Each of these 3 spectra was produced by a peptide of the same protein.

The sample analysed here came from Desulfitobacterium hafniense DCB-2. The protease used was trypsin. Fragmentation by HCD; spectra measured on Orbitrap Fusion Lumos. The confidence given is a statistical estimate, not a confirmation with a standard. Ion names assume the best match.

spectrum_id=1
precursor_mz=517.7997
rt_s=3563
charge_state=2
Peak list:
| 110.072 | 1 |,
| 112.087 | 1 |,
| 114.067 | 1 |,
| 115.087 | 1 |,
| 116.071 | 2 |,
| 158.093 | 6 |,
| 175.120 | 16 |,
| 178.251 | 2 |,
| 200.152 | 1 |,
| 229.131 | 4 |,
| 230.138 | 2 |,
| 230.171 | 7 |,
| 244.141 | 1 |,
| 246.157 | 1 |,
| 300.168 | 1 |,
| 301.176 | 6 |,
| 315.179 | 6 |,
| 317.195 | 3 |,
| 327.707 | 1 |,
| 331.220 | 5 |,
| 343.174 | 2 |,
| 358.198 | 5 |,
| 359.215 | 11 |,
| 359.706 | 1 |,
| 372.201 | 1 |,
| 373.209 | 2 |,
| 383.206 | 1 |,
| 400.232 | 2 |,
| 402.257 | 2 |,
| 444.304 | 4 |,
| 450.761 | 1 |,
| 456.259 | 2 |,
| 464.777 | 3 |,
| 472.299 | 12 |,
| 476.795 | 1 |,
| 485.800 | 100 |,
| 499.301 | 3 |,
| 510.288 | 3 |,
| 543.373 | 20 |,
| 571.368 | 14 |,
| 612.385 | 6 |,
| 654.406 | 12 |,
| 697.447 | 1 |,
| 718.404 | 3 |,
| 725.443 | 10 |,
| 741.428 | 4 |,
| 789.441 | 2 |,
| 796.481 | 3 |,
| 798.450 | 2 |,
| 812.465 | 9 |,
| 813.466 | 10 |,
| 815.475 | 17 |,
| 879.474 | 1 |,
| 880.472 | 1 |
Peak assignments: 175.120 = y1 +R | 246.157 = y2 +A | 317.195 = y3 +A | 359.215 = b1 +(+229.16)-E | 472.299 = b2 +L | 571.368 = b3 +V | 718.404 = b4 +M(+15.99) | 789.441 = b5 +A | 158.093 = y1-NH3 | 229.131 = y2-NH3 | 300.168 = y3-NH3 | 400.232 = y4-CH4SO | 499.301 = y5-CH4SO | 612.385 = y6-CH4SO | 654.406 = b4-CH4SO | 725.443 = b5-CH4SO | 796.481 = b6-CH4SO | 331.220 = a1 | 444.304 = a2 | 543.373 = a3 | 485.800 = precursor-CH4SO(2+) | 112.087 = imm R-NH3 | 230.171 = tag ion
Best hit: (+229.16)-ELVM(+15.99)AAR
Est. probability: 99%

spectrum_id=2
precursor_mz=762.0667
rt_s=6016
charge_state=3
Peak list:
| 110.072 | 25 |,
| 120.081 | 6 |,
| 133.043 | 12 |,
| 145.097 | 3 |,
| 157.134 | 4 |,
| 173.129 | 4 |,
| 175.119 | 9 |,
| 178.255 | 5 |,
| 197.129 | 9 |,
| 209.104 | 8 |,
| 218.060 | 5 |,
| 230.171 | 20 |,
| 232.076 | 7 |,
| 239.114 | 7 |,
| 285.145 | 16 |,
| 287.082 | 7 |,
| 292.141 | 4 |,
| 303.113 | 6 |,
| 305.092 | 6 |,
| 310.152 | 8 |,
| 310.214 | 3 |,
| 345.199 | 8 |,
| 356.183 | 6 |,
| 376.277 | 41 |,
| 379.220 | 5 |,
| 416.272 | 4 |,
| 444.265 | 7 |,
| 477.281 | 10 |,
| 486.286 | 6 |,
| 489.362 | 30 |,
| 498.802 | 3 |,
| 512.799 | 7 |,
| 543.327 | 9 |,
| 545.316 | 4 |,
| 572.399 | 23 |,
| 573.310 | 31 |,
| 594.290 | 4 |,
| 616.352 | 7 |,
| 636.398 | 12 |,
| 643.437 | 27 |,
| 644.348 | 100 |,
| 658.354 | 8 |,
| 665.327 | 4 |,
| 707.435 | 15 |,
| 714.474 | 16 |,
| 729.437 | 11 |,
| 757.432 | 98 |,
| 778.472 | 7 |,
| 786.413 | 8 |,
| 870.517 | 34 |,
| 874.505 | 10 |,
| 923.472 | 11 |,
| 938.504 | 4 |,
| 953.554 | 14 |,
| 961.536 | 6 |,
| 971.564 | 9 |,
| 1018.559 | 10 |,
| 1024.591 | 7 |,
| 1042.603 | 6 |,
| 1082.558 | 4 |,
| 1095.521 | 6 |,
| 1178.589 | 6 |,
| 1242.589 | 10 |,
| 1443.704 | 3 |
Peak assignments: 376.277 = y1 +K(+229.16) | 489.362 = y2 +L | 636.398 = y3 +M(+15.99) | 707.435 = y4 +A | 778.472 = y5 +A | 938.504 = y6 +C(+57.02) | 1082.558 = y8 +GS | 1242.589 = y9 +C(+57.02) | 345.199 = b1 +(+229.16)-D | 444.265 = b2 +V | 573.310 = b3 +E | 644.348 = b4 +A | 757.432 = b5 +I | 870.517 = b6 +I | 971.564 = b7 +T | 1042.603 = b8 +A | 572.399 = y3-CH4SO | 643.437 = y4-CH4SO | 714.474 = y5-CH4SO | 874.505 = y6-CH4SO | 961.536 = y7-CH4SO | 1018.559 = y8-CH4SO | 1178.589 = y9-CH4SO | 953.554 = b7-H2O | 1024.591 = b8-H2O | 416.272 = a2 | 545.316 = a3 | 616.352 = a4 | 729.437 = a5 | 218.060 = int C(+57.02)G | 232.076 = int AC(+57.02) | 287.082 = int C(+57.02)GS-H2O | 303.113 = int C(+57.02)AA | 305.092 = int C(+57.02)GS | 133.043 = imm C(cam) | 230.171 = tag ion
Best hit: (+229.16)-DVEAIITAC(+57.02)GSC(+57.02)AAM(+15.99)LK(+229.16)
Est. probability: 99%

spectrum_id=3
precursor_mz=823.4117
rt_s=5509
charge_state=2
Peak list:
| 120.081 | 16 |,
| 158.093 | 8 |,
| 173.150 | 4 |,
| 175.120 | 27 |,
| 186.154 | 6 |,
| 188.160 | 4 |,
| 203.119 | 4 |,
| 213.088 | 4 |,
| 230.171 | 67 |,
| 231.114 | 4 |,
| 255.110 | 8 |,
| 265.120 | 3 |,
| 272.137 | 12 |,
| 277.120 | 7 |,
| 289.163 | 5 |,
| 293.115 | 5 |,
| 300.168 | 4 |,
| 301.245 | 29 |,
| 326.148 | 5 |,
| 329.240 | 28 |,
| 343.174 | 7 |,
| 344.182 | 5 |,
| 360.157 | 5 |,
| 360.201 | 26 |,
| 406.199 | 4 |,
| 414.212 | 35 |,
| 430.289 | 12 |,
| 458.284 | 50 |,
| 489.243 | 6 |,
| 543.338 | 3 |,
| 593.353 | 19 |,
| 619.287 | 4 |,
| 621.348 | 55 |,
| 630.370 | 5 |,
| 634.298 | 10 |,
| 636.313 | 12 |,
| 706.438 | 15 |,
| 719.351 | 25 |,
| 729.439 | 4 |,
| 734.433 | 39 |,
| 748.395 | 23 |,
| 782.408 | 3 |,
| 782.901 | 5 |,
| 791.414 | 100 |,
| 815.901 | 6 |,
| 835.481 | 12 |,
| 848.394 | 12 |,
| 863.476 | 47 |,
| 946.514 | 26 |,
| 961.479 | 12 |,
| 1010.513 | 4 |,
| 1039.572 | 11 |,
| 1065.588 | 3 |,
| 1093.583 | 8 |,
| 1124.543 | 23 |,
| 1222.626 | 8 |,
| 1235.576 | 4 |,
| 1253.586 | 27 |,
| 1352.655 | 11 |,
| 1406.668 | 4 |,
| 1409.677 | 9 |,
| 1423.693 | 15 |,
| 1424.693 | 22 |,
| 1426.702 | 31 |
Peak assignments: 175.120 = y1 +R | 289.163 = y2 +N | 360.201 = y3 +A | 489.243 = y4 +E | 636.313 = y5 +F | 329.240 = b1 +(+229.16)-V | 458.284 = b2 +E | 621.348 = b3 +Y | 734.433 = b4 +I | 863.476 = b5 +E | 1010.513 = b6 +M(+15.99) | 158.093 = y1-NH3 | 272.137 = y2-NH3 | 343.174 = y3-NH3 | 619.287 = y5-NH3 | 719.351 = y6-CH4SO | 848.394 = y7-CH4SO | 961.479 = y8-CH4SO | 1124.543 = y9-CH4SO | 1253.586 = y10-CH4SO | 946.514 = b6-CH4SO | 1093.583 = b7-CH4SO | 1222.626 = b8-CH4SO | 301.245 = a1 | 430.289 = a2 | 593.353 = a3 | 706.438 = a4 | 835.481 = a5 | 791.414 = precursor-CH4SO(2+) | 406.199 = int EYI | 120.081 = imm F | 230.171 = tag ion
Best hit: (+229.16)-VEYIEM(+15.99)FEANR
Est. probability: 99%

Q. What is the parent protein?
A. Glycolate oxidase iron-sulfur subunit (Dhaf_4384, B8FVI7).

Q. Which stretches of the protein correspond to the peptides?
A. ELVMAAR (83-89), DVEAIITACGSCAAMLK (239-255), VEYIEMFEANR (332-342).

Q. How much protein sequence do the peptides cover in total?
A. The covered part amounts to 35 of 414 residues (8%).